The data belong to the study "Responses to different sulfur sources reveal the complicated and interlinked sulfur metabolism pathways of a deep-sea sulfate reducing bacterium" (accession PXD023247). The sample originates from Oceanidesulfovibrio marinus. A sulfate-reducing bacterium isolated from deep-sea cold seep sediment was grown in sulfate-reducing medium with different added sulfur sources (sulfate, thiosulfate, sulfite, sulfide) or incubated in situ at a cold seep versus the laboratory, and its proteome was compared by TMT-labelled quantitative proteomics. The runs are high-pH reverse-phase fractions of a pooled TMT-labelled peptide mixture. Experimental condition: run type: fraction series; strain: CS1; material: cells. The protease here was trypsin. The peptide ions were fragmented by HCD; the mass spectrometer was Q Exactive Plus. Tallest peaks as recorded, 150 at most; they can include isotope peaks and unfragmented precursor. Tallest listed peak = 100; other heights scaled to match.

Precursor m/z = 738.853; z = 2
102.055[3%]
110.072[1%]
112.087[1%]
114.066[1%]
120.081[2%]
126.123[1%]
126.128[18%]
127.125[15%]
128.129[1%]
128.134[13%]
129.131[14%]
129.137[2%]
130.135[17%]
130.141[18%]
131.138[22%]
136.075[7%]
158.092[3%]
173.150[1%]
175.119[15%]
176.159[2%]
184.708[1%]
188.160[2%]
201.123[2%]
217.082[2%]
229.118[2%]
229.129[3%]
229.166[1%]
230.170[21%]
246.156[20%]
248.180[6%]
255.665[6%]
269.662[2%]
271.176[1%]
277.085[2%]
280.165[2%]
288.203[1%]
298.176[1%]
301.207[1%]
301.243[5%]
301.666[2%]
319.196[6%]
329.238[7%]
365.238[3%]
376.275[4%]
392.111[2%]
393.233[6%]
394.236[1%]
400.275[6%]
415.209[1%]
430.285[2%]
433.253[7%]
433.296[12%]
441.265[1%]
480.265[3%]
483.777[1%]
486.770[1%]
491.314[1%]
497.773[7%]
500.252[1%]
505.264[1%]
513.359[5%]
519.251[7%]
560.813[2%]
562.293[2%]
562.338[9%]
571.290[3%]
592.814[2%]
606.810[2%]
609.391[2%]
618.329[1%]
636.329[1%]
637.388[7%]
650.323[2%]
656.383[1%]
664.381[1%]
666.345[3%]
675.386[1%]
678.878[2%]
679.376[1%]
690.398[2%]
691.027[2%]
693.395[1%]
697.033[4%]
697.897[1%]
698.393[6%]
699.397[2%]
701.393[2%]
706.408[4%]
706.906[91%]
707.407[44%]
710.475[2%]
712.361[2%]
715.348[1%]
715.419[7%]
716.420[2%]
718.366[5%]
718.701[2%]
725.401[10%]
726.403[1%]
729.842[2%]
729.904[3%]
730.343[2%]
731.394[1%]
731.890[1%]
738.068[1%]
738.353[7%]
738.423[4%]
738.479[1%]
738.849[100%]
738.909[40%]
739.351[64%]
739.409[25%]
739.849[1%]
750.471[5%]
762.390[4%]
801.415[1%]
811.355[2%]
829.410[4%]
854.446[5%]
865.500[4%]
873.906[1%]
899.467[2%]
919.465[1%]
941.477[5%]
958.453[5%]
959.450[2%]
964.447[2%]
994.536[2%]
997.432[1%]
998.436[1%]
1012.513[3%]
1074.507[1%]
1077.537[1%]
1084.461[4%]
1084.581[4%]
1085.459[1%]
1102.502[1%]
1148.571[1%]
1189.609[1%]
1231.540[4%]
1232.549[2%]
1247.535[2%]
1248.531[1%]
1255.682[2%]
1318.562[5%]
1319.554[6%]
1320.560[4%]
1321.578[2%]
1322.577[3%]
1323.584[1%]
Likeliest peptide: (tmt)-YSWYEGSEAR (very high)
PTMs: a TMT 6/10/11-plex tag on the N-terminus; Chemical formula: C64[13C]4H94N15[15N]O21; Monoisotopic mass: 1475.6884 Da; Backbone bonds with an ion: 8 of 9; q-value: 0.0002; Species: Oceanidesulfovibrio marinus; Neutral mass: 1475.691 Da; Residues the ladder does not order: G6-S7
Assignments:
175.119	y1
246.156	y2
519.251	y5
811.355	y7
997.432	y8
1084.461	y9
393.233	b1
480.265	b2
666.345	b3
829.410	b4
958.453	b5
1102.502	b7
1231.540	b8
158.092	y1-NH3
229.129	y2-NH3
365.238	a1
801.415	a4
1074.507	a7
729.842	p-H2O++
738.849	p++
102.055	E immonium
112.087	R-NH3 immonium
136.075	Y immonium
230.170	cleaved tag
126.123	tag reporter
126.128	tag reporter
127.125	tag reporter
128.129	tag reporter
128.134	tag reporter
129.131	tag reporter
129.137	tag reporter
130.135	tag reporter
130.141	tag reporter
131.138	tag reporter
394.236	b1 13C
730.343	p-H2O++ 13C
739.351	p++ 13C
739.849	p++ 13C2
959.450	b5 13C
998.436	y8 13C
1085.459	y9 13C
1232.549	b8 13C
Probable second peptide in the scan: (tmt)-VALSDGQAAM(ox)IR, 2+, precursor 738.91. Ions: y2 288.203, b2 400.275, b3 513.359, b5 715.419, y7 762.390, y9 964.447, y10 1077.537, y11 1148.571, b10 1189.609